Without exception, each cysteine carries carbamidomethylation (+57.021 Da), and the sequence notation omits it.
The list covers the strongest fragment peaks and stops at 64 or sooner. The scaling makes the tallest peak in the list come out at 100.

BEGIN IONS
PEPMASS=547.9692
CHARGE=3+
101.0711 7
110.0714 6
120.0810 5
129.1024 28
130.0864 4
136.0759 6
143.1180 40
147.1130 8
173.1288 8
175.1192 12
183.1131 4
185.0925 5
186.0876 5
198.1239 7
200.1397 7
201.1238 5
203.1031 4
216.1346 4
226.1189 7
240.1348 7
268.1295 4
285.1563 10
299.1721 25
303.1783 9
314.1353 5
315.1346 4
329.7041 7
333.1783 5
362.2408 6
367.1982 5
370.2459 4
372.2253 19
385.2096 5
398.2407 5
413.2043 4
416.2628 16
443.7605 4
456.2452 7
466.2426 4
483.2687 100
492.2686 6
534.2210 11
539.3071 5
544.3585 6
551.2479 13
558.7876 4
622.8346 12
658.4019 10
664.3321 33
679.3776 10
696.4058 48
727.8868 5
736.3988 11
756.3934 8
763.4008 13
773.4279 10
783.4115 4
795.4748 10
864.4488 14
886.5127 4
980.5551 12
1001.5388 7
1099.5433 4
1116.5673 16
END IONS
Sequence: no peptide assigned
Measured neutral mass: 1640.886 Da

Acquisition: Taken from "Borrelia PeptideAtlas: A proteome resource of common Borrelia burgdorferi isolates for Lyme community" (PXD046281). The origin of the sample is Borreliella burgdorferi. Recorded for this sample: run type: fraction series; strain: B31-5A4; extract: total proteome, high pH reversed-phase fractionation; fraction: fraction 14.